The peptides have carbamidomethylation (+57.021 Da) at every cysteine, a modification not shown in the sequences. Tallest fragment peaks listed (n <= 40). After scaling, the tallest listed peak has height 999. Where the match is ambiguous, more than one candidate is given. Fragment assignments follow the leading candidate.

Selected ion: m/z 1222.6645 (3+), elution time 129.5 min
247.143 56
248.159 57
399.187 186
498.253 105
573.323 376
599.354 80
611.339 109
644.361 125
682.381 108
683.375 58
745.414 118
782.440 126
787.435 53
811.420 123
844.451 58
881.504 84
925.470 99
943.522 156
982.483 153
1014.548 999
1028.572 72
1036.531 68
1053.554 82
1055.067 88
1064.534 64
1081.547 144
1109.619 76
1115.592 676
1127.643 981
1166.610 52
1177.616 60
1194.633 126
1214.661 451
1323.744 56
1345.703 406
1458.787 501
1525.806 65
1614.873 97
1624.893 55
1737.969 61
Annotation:
248.159,y2 +TK
573.323,y5 +PDL
644.361,y6 +A
745.414,y7 +T
1115.592,y11
1214.661,y12 +V
1345.703,y13 +M
1458.787,y14 +L
1614.873,y16 +GV
247.143,b2 +FV
599.354,b6
787.435,b8 +TS
844.451,b9 +G
943.522,b10 +V
1014.548,b11 +A
1127.643,b12 +I
1525.806,b16
1624.893,b17 +V
1737.969,b18 +L
682.381,b7-18
1109.619,b12-18
399.187,int(PVSD)
498.253,int(PVSDV)
611.339,int(PVSDVL)
Top hit: FVVGPVTSGVAIPVSDVLAENGVLMVTPTATAPDLTK (prob. 99%)
Modifications: none
Chemical formula: C165H273N39O52S
Precursor error: +2.2 ppm
Intensity explained: 80%
Backbone bonds with an ion: 19 of 36
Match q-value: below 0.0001
Neutral mass: 3664.972 Da
Residues whose order the peaks leave open: F1-V2, V3-V6, T7-S8, P13-D16, A19-N21, G22-V23, T27-A30, P33-L35, T36-K37

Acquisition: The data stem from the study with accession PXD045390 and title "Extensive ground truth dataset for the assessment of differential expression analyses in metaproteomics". The protease used was trypsin. Run on Orbitrap Exploris 480, fragmented with HCD.